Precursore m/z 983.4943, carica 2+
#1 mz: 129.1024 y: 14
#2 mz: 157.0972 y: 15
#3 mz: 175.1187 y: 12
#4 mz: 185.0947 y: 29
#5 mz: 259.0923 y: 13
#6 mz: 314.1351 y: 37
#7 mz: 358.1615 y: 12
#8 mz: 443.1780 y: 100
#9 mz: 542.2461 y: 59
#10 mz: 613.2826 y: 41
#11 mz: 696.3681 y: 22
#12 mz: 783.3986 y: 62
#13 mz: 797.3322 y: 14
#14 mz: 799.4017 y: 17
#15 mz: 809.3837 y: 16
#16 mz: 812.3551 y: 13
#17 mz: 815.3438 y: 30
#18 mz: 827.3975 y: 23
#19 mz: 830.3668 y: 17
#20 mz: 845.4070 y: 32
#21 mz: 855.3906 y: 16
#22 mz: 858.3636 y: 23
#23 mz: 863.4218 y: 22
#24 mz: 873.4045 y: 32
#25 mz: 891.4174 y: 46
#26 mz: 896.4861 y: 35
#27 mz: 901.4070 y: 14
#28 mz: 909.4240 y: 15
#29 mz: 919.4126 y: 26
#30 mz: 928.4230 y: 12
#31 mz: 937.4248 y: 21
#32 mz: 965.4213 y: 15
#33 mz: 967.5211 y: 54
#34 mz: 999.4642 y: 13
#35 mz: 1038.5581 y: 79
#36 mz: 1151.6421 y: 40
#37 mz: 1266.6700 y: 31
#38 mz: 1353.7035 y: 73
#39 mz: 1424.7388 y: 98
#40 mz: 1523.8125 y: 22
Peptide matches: {"[Delta:H(2)C(2)]-SAEEVASDIAALSSYGTIR": "very likely, 85%"}
Modifications: an acetaldehyde adduct on the N-terminus
Calculated monoisotopic mass: 1964.9691 Da
Precursor error: +2.5 ppm
Explained intensity: 71%
Bonds covered: 13 of 18
Neutral mass: 1964.974 Da
Fragment annotation: 157.10 (a2+), 175.12 (y1+), 185.09 (b2+), 259.09 (internal-EE), 314.14 (b3+), 358.16 (internal-EEV), 443.18 (b4+), 542.25 (b5+), 613.28 (b6+), 696.37 (y6+), 783.40 (y7+), 797.33 (b8-H2O+), 815.34 (b8+), 896.49 (y8+), 928.42 (b9+), 967.52 (y9+), 999.46 (b10+), 1038.56 (y10+), 1151.64 (y11+), 1266.67 (y12+), 1353.70 (y13+), 1424.74 (y14+), 1523.81 (y15+)

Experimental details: The peptides come from proteins digested with trypsin.